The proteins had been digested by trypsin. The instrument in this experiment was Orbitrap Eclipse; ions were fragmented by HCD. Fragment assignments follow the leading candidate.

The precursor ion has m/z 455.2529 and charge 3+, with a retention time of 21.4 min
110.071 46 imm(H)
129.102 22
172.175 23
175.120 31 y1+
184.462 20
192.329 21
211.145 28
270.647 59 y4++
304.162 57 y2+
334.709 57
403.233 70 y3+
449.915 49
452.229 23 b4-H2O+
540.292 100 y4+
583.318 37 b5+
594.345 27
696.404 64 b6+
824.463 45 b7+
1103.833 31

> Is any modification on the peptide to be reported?
No modifications to list.

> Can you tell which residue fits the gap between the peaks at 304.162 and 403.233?
Difference 99.071, in line with valine (V) (residue mass 99.068).

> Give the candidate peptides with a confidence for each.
{"PSRELLQHVER": 0.99}

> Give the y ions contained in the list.
y1, y2, y3 and y4.